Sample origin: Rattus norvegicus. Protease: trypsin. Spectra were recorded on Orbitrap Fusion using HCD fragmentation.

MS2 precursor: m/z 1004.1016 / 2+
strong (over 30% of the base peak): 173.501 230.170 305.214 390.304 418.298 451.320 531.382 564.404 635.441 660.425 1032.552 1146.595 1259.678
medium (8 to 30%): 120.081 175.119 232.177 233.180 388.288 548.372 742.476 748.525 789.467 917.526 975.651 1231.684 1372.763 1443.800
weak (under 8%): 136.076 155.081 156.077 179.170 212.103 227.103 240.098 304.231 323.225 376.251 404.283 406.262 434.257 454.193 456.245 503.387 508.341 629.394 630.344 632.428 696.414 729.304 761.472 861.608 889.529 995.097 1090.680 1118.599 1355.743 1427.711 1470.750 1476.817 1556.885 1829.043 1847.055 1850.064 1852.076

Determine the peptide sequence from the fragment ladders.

Precursor record: m/z 1004.1016 | charge 2+ | neutral mass 2006.189 Da.

y series, C-terminal end first, starting from the mass of water plus a proton (19.018):
y1 451.320: +432.302 = K(+304.21)
y2 564.404: +113.084 = L/I
y3 635.441: +71.037 = A
y4 748.525: +113.084 = L/I
y5 861.608: +113.083 = L/I
y6 975.651: +114.043 = N
y7 1090.680: +115.029 = D
y 1476.817: +386.137 = a gap, not read here
Going from the last y ion to the whole peptide (MH+): 530.38 = tentatively L/I + L/I, after taking off the terminal +304.21

From a start of one proton (1.007), the b ions read from the N-terminal end:
b1 418.298: +417.291 = L/I with the terminal +304.21
b2 531.382: +113.084 = L/I
b3 660.425: +129.043 = E
b4 789.467: +129.042 = E
b5 917.526: +128.059 = Q
b6 1032.552: +115.026 = D
b7 1146.595: +114.043 = N
b8 1259.678: +113.083 = L/I
b9 1372.763: +113.085 = L/I
b10 1443.800: +71.037 = A
b11 1556.885: +113.085 = L/I
Delta (MH+ - H2O - last b): 432.30 = K(+304.21)

The peptide matched here is (tmtpro)-LIEEQDNIIALK(tmtpro); its mass is calculated as 2006.191 Da. Caveat: nothing in these steps tells L from I.

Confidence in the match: confident, 99%
Ion assignments: 305.21 intact tag, 390.30 a(1)+, 418.30 b(1)+, 451.32 y(1)+, 456.25 int DNII, 503.39 a(2)+, 531.38 b(2)+, 564.40 y(2)+, 632.43 a(3)+, 635.44 y(3)+, 660.43 b(3)+, 748.53 y(4)+, 761.47 a(4)+, 789.47 b(4)+, 861.61 y(5)+, 889.53 a(5)+, 917.53 b(5)+, 975.65 y(6)+, 995.10 parent-H2O++, 1032.55 b(6)+, 1090.68 y(7)+, 1118.60 a(7)+, 1146.60 b(7)+, 1231.68 a(8)+, 1259.68 b(8)+, 1355.74 b(9)-NH3+, 1372.76 b(9)+, 1443.80 b(10)+, 1476.82 y(10)+, 1556.89 b(11)+